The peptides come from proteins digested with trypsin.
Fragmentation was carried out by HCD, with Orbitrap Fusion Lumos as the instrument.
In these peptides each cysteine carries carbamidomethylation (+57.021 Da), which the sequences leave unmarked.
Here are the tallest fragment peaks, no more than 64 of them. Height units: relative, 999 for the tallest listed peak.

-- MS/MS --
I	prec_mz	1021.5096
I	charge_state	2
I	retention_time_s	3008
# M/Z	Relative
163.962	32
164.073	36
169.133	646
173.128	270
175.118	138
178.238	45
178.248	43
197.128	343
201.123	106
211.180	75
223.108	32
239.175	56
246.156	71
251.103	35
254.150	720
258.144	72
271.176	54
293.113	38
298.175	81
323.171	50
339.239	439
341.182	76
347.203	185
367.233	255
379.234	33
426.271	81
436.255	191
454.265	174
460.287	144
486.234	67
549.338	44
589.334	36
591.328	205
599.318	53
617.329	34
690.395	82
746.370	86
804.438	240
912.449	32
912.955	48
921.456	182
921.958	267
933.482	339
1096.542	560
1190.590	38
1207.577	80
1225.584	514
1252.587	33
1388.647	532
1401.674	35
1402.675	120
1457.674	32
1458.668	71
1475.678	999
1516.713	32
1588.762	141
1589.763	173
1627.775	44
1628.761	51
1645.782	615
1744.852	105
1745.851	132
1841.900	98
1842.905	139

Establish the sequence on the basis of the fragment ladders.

The neutral mass is 2041.005 Da for the 2+ precursor at m/z 1021.5096.

y ladder (C-terminus first), start = water + proton (19.018):
y1 175.118: +156.100 = R
y2 246.156: +71.038 = A
y3 347.203: +101.047 = T
y4 460.287: +113.084 = L/I
y5 591.328: +131.041 = M
y6 690.395: +99.067 = V
y7 804.438: +114.043 = N
y8 933.482: +129.044 = E
y9 1096.542: +163.060 = Y
y10 1225.584: +129.042 = E
y11 1388.647: +163.063 = Y
y12 1475.678: +87.031 = S
y13 1588.762: +113.084 = L/I
y14 1645.782: +57.020 = G
y15 1744.852: +99.070 = V
y16 1841.900: +97.048 = P
Difference between MH+ and the last y ion: 200.11 = a mass that would fit L/I + S, or T + V

Series: b; read from: N-terminus; start: a proton (1.007):
b2 201.123: +200.116 = a mass that would fit L/I + S, or T + V
b3 298.175: +97.052 = P
b 454.265: +156.090 = a mass that would fit R, or G + V

Partial sequence: <gap 200.116>PVGLSYEYENVMLTAR. I and L are not distinguished.

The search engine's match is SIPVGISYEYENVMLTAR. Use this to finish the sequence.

SI weighs 200.116, for the gap of 200.116.
The peptide's calculated mass is 2041.019 Da.

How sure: 0.90
Peak assignments: 175.118 [y1 +R], 246.156 [y2 +A], 347.203 [y3 +T], 460.287 [y4 +L], 591.328 [y5 +M], 690.395 [y6 +V], 804.438 [y7 +N], 933.482 [y8 +E], 1096.542 [y9 +Y], 1225.584 [y10 +E], 1388.647 [y11 +Y], 1475.678 [y12 +S], 1588.762 [y13 +I], 1645.782 [y14 +G], 1744.852 [y15 +V], 1841.900 [y16 +P], 921.456 [y16 2+], 201.123 [b2 +SI], 298.175 [b3 +P], 454.265 [b5 +VG], 1207.577 [y10-H2O], 1457.674 [y12-H2O], 1627.775 [y14-H2O], 1628.761 [y14-NH3], 912.449 [y16-H2O 2+], 379.234 [b4-H2O], 436.255 [b5-H2O], 549.338 [b6-H2O], 173.128 [a2], 426.271 [a5], 169.133 [internal PV-CO], 197.128 [internal PV], 223.108 [internal SY-CO], 251.103 [internal SY], 254.150 [internal PVG], 258.144 [internal GIS], 293.113 [internal YE], 367.233 [internal IPVG], 617.329 [internal PVGISY], 912.955 [y16-H2O 2+ isotope], 921.958 [y16 2+ isotope], 1589.763 [y13 isotope], 1745.851 [y15 isotope], 1842.905 [y16 isotope]